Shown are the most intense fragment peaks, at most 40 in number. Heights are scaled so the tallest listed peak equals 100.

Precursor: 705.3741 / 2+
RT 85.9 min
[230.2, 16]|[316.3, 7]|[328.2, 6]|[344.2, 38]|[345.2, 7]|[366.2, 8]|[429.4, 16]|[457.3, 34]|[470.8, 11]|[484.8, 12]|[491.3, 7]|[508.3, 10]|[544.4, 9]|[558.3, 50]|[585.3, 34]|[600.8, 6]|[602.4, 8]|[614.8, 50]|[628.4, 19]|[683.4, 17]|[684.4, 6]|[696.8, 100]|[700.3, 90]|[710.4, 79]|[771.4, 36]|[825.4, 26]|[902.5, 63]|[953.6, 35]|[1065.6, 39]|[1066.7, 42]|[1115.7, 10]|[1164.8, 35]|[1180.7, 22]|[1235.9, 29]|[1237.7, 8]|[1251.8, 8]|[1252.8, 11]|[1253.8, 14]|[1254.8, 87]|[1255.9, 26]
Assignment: (+229.16)-NLQDAMYVAR (confidence 99%)
Modified residues: a TMT 6/10/11-plex tag on the N-terminus; Mass error: +0.1 ppm; Matched intensity: 64%; Bonds covered: 8 of 9; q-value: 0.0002; Neutral mass: 1408.734 Da
Matched peaks: a1 316.3; y3-NH3 328.2; b1 344.2; a2 429.4; b2 457.3; y4-NH3 491.3; y4 508.3; b3 585.3; b4-NH3 683.4; b4-NH3 13C 684.4; prec-H2O 2+ 696.8; b4 700.3; y6 710.4; b5 771.4; y7 825.4; b6 902.5; y8 953.6; b7 1065.6; y9 1066.7; b8 1164.8

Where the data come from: The sample was taken from Paratrimastix pyriformis. Digestion: trypsin. The measurements used Orbitrap Fusion as the mass spectrometer and CID for fragmentation. Fragment m/z values are accurate only to about 0.5.